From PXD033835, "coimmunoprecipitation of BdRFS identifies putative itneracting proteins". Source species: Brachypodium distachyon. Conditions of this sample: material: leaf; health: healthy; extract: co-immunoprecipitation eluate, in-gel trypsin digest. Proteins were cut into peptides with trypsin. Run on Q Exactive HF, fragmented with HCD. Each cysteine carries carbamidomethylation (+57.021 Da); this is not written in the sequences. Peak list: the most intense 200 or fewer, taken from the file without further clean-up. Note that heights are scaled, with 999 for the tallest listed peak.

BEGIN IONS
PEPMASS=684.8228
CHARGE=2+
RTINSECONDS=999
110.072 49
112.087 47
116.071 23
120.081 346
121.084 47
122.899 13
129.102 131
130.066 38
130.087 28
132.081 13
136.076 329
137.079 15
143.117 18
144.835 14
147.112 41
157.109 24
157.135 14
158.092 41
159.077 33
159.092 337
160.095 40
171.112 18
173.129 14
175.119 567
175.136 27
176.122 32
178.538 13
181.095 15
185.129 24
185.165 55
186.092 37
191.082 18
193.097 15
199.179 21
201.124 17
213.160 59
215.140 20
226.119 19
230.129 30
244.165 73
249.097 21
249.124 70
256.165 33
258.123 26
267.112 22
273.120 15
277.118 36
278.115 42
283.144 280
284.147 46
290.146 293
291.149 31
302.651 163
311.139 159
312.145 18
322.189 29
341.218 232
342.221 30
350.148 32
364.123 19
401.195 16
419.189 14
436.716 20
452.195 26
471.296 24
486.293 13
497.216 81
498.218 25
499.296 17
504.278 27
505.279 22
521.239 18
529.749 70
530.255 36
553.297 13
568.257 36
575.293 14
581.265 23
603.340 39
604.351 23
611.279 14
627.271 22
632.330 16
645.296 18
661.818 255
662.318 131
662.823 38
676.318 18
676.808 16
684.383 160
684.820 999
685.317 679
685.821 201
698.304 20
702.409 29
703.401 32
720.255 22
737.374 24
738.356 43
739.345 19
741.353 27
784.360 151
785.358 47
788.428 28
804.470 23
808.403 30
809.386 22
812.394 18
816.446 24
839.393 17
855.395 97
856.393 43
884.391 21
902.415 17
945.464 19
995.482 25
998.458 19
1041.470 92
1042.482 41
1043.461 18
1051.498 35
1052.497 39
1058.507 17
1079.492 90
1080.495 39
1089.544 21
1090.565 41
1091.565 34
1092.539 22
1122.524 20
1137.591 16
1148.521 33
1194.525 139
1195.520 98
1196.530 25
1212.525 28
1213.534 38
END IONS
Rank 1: FYWAPT(fo)REDR - 85%
Chemical formula: C63H85N17O18
Calculated mass: 1367.6258 Da
Share of listed intensity explained: 65%
Cleavages seen: 8 of 9
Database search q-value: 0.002
Precursor neutral mass: 1367.631 Da
Ions assigned:
- 112.087: imm(R-NH3)
- 120.081: imm(F)
- 121.084: imm(F) isotope
- 136.076: imm(Y)
- 137.079: imm(Y) isotope
- 157.109: y1-H2O
- 158.092: y1-NH3
- 159.092: imm(W)
- 160.095: imm(W) isotope
- 175.119: y1
- 176.122: y1 isotope
- 230.129: internal WA-CO
- 258.123: internal WA
- 273.120: y2-NH3
- 283.144: a2
- 284.147: a2 isotope
- 290.146: y2
- 291.149: y2 isotope
- 311.139: b2
- 312.145: b2 isotope
- 350.148: internal YW
- 401.195: y6^2
- 419.189: y3
- 436.716: y7^2
- 497.216: b3
- 498.218: b3 isotope
- 521.239: y8-NH3^2
- 529.749: y8^2
- 530.255: y8^2 isotope
- 568.257: b4
- 575.293: y4
- 611.279: y9^2
- 627.271: internal PT(fo)RED
- 676.318: precursor-NH3^2
- 684.820: precursor^2
- 685.317: precursor^2 isotope
- 685.821: precursor^2 2nd isotope
- 784.360: y6-NH3
- 785.358: y6-NH3 isotope
- 855.395: y7-NH3
- 856.393: y7-NH3 isotope
- 1041.470: y8-NH3
- 1042.482: y8-NH3 isotope
- 1051.498: a8
- 1052.497: a8 isotope
- 1058.507: y8
- 1079.492: b8
- 1080.495: b8 isotope
- 1194.525: b9
- 1195.520: b9 isotope
- 1196.530: b9 2nd isotope